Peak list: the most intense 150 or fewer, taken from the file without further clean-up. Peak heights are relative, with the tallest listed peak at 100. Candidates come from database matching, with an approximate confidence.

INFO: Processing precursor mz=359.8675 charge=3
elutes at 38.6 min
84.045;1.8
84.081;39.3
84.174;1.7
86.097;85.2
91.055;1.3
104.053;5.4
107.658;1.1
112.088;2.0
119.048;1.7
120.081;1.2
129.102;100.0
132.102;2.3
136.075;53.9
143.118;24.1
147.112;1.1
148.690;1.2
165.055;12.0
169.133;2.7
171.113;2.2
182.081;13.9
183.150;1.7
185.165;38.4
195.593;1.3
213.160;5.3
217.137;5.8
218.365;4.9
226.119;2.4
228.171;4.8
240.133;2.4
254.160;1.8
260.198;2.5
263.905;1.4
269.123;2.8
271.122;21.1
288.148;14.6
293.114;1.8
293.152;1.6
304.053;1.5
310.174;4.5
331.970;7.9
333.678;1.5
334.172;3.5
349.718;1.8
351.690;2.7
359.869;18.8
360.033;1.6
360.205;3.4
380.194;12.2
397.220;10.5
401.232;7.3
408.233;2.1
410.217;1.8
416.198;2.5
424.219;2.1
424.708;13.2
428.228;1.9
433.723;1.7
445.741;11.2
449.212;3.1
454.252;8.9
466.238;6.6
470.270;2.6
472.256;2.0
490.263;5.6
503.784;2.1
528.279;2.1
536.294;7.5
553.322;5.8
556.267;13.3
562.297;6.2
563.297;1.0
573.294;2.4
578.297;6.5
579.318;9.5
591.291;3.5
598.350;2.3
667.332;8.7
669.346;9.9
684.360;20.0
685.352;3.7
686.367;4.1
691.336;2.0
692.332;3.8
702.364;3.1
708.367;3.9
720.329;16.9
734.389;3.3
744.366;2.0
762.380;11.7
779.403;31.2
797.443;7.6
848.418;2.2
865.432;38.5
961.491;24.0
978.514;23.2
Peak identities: 182.081 -> y1 | 310.174 -> y2 | 424.219 -> y3 | 578.297 -> y5 | 734.389 -> y6 | 865.432 -> y7 | 978.514 -> y8 | 213.160 -> b2 | 293.152 -> y2-NH3 | 848.418 -> y7-NH3 | 424.708 -> y7-NH3++ | 961.491 -> y8-NH3 | 185.165 -> a2 | 359.869 -> prec+++ | 269.123 -> internal PGN | 397.220 -> internal PGNK | 401.232 -> internal IMR | 84.081 -> imm K-NH3 | 86.097 -> imm L/I | 104.053 -> imm M | 112.088 -> imm R-NH3 | 136.075 -> imm Y | 360.205 -> prec+++ iso1
Proposed peptide: VIMRPGNKY
Confidence: almost certain
PTMs: none; Formula: C48H80N14O12S; Theoretical neutral mass: 1076.5801 Da; Bond coverage: 7 of 8; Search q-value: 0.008; Species: Homo sapiens; Neutral mass: 1076.581 Da; Residues the ladder does not order: P5-G6

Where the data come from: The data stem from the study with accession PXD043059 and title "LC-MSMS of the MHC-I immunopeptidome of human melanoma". The sample was taken from Homo sapiens. The sample: extract: MHC class I immunoprecipitated peptides. Enzyme field: none; sample not digested. Instrument | orbitrap.